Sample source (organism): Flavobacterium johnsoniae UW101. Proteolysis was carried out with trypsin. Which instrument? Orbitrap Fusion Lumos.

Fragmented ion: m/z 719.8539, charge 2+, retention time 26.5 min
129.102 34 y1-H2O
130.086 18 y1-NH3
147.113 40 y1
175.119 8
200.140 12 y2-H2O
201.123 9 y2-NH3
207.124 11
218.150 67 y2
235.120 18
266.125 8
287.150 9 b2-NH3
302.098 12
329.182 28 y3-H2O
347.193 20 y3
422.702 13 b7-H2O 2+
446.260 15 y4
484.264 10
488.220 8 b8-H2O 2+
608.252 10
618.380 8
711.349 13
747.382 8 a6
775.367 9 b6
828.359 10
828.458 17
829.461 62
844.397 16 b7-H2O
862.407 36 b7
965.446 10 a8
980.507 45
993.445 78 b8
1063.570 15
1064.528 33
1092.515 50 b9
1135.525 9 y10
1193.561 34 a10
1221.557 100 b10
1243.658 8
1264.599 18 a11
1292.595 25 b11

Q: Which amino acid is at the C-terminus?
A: Lysine, K.

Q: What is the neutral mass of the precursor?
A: 1437.693 Da; that is (m/z − 1.00728) times 2.

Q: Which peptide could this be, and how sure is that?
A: FRDENLSMVEAK
Assignment confidence: almost certain
Alternatives: -

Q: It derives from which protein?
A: Hypothetical lipoprotein (Fjoh_0264, A5FNC0), residues 135 to 146.

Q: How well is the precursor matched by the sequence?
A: A theoretical m/z of 719.8534 puts the error at +0.7 ppm.